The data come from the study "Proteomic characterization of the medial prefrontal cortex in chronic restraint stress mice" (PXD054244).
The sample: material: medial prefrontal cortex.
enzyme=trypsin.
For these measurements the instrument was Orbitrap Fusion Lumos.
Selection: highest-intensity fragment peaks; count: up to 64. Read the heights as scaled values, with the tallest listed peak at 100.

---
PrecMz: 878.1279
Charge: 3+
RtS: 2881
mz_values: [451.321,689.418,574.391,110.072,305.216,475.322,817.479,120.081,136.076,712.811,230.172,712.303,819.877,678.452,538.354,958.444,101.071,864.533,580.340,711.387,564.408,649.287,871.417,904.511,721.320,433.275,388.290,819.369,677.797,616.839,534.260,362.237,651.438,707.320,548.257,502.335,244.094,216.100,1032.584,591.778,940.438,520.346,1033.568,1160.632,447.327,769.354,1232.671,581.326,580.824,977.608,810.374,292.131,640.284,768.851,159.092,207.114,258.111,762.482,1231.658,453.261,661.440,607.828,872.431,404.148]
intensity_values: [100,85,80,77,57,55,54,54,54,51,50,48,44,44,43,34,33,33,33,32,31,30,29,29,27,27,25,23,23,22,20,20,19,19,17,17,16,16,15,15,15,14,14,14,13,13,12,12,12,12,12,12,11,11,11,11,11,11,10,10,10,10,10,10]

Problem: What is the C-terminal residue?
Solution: Lysine (K)

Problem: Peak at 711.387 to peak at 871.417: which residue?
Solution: A residue mass of 160.031, that of cysteine (C) with carbamidomethylation, matches the observed gap of 160.030.

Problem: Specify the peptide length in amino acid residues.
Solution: The peptide has 17 residues.

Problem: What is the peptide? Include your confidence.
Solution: (tmtpro)-QFMC(cam)SHSDGSLTLWNLK(tmtpro) (almost certain, 99%)

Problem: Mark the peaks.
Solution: 101.071 -> Q immonium | 110.072 -> H immonium | 120.081 -> F immonium | 159.092 -> W immonium | 305.216 -> intact tag | 433.275 -> b1+ | 451.321 -> y1+ | 548.257 -> b6++ | 564.408 -> y2+ | 580.340 -> b2+ | 591.778 -> b7++ | 640.284 -> b8-H2O++ | 649.287 -> b8++ | 677.797 -> b9++ | 678.452 -> y3+ | 711.387 -> b3+ | 712.303 -> b10-H2O++ | 712.811 -> b10-NH3++ | 721.320 -> b10++ | 768.851 -> b11-H2O++ | 769.354 -> b11-NH3++ | 819.369 -> b12-H2O++ | 819.877 -> b12-NH3++ | 864.533 -> y4+ | 871.417 -> b4+ | 940.438 -> b5-H2O+ | 958.444 -> b5+ | 977.608 -> y5+

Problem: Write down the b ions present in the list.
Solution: b1, b2, b3, b4, b5, b6, b7, b8, b9 and b10.

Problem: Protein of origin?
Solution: Syntaxin-binding protein 5-like (Stxbp5l, Q5DQR4), residues 263 to 279.

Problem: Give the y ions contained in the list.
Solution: y1, y2, y3, y4 and y5.